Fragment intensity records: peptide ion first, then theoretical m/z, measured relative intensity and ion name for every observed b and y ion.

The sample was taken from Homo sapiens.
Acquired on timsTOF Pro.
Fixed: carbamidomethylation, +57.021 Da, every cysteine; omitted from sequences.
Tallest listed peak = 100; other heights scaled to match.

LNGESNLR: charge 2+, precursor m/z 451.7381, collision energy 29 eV
228.13	78	b2+
402.25	60	y3+
489.28	62	y4+
615.27	46	b6+
618.32	41	y5+
675.34	100	y6+
789.38	33	y7+

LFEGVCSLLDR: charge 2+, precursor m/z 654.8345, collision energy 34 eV
403.23	63	y3+
447.22	56	b4+
603.35	100	y5+
763.38	57	y6+
862.45	42	y7+
919.47	46	y8+
1048.51	61	y9+

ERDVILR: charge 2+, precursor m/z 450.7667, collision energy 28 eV
288.20	59	y2+
401.18	51	b3+
401.29	76	y3+
500.25	61	b4+
500.36	42	y4+
613.33	81	b5+
615.38	100	y5+
726.41	53	b6+
771.48	35	y6+

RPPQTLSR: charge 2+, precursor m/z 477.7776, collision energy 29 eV
476.28	100	y4+
580.32	92	b5+
604.34	94	y5+
693.40	56	b6+
701.39	49	y6+
780.44	50	b7+
798.45	49	y7+

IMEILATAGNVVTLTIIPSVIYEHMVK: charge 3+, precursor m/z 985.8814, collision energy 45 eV
245.13	100	b2+
374.17	90	b3+
487.26	52	b4+
600.34	41	b5+
601.82	75	y10++
643.32	57	y5+
671.38	27	b6+
772.43	55	b7+
806.39	25	y6+
843.46	43	b8+
919.47	67	y7+
1014.53	53	b10+
1092.61	92	y20++
1113.60	52	b11+
1143.13	73	y21++
1202.62	55	y10+
1315.71	66	y11+
1428.79	22	y12+
1529.84	28	y13+

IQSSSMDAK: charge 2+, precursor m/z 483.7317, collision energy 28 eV
464.22	77	y4+
503.25	52	b5+
551.25	39	y5+
638.28	59	y6+
725.31	100	y7+
853.37	36	y8+